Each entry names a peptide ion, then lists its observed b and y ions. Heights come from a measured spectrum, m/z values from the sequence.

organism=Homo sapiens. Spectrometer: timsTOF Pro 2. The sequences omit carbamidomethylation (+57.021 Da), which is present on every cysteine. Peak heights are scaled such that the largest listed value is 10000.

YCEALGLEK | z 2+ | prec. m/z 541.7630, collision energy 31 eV
    446.2609; 7285 [y4+]
    453.1439; 6050 [b3+]
    524.1810; 10000 [b4+]
    559.3450; 5679 [y5+]
    630.3821; 9507 [y6+]
    637.2650; 3210 [b5+]
    694.2865; 3457 [b6+]
    936.4131; 10000 [b8+]

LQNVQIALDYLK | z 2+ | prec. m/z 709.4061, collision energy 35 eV
    242.1499; 2925 [b2+]
    260.1969; 3867 [y2+]
    356.1928; 4292 [b3+]
    423.2602; 2170 [y3+]
    455.2613; 5093 [b4+]
    538.2872; 1887 [y4+]
    583.3198; 1934 [b5+]
    651.3712; 3208 [y5+]
    696.4039; 2029 [b6+]
    722.4083; 9009 [y6+]
    767.4410; 6182 [b7+]
    835.4924; 5659 [y7+]
    880.5251; 2075 [b8+]
    963.5510; 6416 [y8+]
    995.5520; 566 [b9+]
    1062.6194; 1604 [y9+]
    1158.6154; 1415 [b10+]
    1176.6624; 10000 [y10+]
    1304.7208; 1604 [y11+]

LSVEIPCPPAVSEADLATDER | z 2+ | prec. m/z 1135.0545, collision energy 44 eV
    429.2344; 5317 [b4+]
    520.2361; 4148 [y4+]
    542.3184; 10000 [b5+]
    799.4019; 6064 [b7+]
    890.4214; 4468 [y8+]
    1019.4640; 3831 [y9+]
    1470.7070; 2446 [y14+]

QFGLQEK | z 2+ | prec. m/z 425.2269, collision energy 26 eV
    276.1554; 3743 [y2+]
    404.2140; 3198 [y3+]
    446.2398; 5508 [b4+]
    517.2980; 1565 [y4+]
    574.2984; 4014 [b5+]
    574.3195; 10000 [y5+]
    703.3409; 3674 [b6+]
    721.3879; 5781 [y6+]

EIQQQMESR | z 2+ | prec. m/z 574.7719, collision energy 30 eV
    243.1339; 3279 [b2+]
    262.1510; 2034 [y2+]
    371.1925; 2656 [b3+]
    391.1936; 2905 [y3+]
    499.2511; 2200 [b4+]
    522.2341; 2449 [y4+]
    627.3097; 1121 [b5+]
    650.2927; 3486 [y5+]
    778.3512; 10000 [y6+]
    906.4098; 6558 [y7+]
    974.4247; 2698 [b8+]

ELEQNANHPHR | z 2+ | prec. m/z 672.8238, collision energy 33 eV
    243.1339; 5454 [b2+]
    409.2306; 6455 [y3+]
    546.2896; 3364 [y4+]
    614.2780; 5547 [b5+]
    731.3696; 5728 [y6+]
    845.4125; 10000 [y7+]
    936.4170; 1091 [b8+]
    973.4711; 2455 [y8+]

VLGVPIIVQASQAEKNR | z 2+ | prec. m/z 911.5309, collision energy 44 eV
    270.1812; 10000 [b3+]
    369.2496; 4231 [b4+]
    546.2994; 4712 [y4+]
    579.3865; 6826 [b6+]
    617.3365; 4905 [y5+]
    692.4705; 4424 [b7+]
    745.3951; 7598 [y6+]
    791.5389; 3943 [b8+]
    832.4272; 3845 [y7+]
    903.4643; 5771 [y8+]
    919.5975; 1154 [b9+]
    1031.5228; 5576 [y9+]
    1130.5913; 4905 [y10+]
    1243.6753; 4038 [y11+]
    1453.8121; 6826 [y13+]

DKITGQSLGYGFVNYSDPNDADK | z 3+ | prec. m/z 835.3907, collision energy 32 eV
    448.2038; 5249 [y4+]
    450.7429; 3184 [b9++]
    458.2609; 1396 [b4+]
    512.7145; 4973 [y9++]
    560.7853; 3352 [b11++]
    562.2467; 3296 [y5+]
    569.7360; 9160 [y10++]
    619.2702; 4692 [y11++]
    634.3195; 3743 [b12++]
    643.3409; 6758 [b6+]
    659.2995; 4973 [y6+]
    683.8537; 10000 [b13++]
    692.8044; 5142 [y12++]
    721.3151; 2849 [y13++]
    730.3730; 2346 [b7+]
    740.8752; 6870 [b14++]
    774.3264; 5083 [y7+]
    802.8468; 2235 [y14++]
    822.4069; 4246 [b15++]
    831.3575; 4133 [y15++]
    843.4570; 3240 [b8+]
    861.3585; 7485 [y8+]
    865.9229; 4636 [b16++]
    900.4785; 1956 [b9+]
    923.4363; 3855 [b17++]
    931.4156; 2905 [y17++]
    995.4449; 2571 [y18++]
    1024.4218; 4189 [y9+]
    1063.5419; 1173 [b10+]
    1074.4795; 3408 [y20++]
    1086.4977; 2067 [b20++]
    1120.5634; 1509 [b11+]
    1122.0162; 2515 [b21++]
    1131.0215; 5308 [y21++]
    1138.4647; 4692 [y10+]
    1179.5297; 2346 [b22++]
    1237.5331; 3799 [y11+]
    1267.6317; 1787 [b12+]
    1366.7002; 726 [b13+]

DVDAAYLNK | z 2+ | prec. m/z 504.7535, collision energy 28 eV
    261.1557; 643 [y2+]
    330.1296; 1730 [b3+]
    374.2398; 2240 [y3+]
    401.1667; 1263 [b4+]
    472.2038; 1287 [b5+]
    537.3031; 2217 [y4+]
    608.3402; 1486 [y5+]
    635.2672; 1020 [b6+]
    679.3774; 1774 [y6+]
    748.3512; 909 [b7+]
    794.4043; 10000 [y7+]
    862.3941; 776 [b8+]
    893.4727; 643 [y8+]

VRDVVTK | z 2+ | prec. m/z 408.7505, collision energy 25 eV
    248.1605; 1433 [y2+]
    256.1768; 693 [b2+]
    347.2289; 573 [y3+]
    371.2037; 3860 [b3+]
    446.2973; 550 [y4+]
    470.2722; 8042 [b4+]
    561.3243; 753 [y5+]
    569.3406; 10000 [b5+]
    670.3882; 5342 [b6+]
    717.4254; 585 [y6+]

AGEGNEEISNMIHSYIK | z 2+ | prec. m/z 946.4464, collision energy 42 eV
    315.1299; 8760 [b4+]
    510.2922; 3274 [y4+]
    558.2155; 10000 [b6+]
    647.3511; 4690 [y5+]
    687.2580; 5488 [b7+]
    760.4352; 2389 [y6+]
    800.3421; 4070 [b8+]
    887.3741; 3186 [b9+]
    891.4757; 7168 [y7+]
    1005.5186; 974 [y8+]
    1092.5507; 6460 [y9+]
    1205.6348; 2920 [y10+]
    1245.5416; 1947 [b12+]
    1632.6958; 3716 [b15+]

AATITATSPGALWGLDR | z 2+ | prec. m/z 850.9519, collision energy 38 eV
    244.1292; 1027 [b3+]
    290.1459; 533 [y2+]
    357.2133; 1107 [b4+]
    403.2299; 533 [y3+]
    458.2609; 1847 [b5+]
    460.2514; 1775 [y4+]
    529.2980; 2158 [b6+]
    630.3457; 3416 [b7+]
    646.3307; 1242 [y5+]
    717.3777; 2764 [b8+]
    759.4148; 1752 [y6+]
    814.4305; 279 [b9+]
    830.4519; 581 [y7+]
    871.4520; 191 [b10+]
    887.4734; 1138 [y8+]
    942.4891; 613 [b11+]
    984.5261; 10000 [y9+]
    1055.5731; 565 [b12+]
    1071.5582; 5596 [y10+]
    1172.6058; 3821 [y11+]
    1241.6525; 350 [b13+]
    1243.6429; 1847 [y12+]
    1298.6740; 183 [b14+]
    1344.6907; 1544 [y13+]
    1411.7579; 319 [b15+]
    1457.7747; 430 [y14+]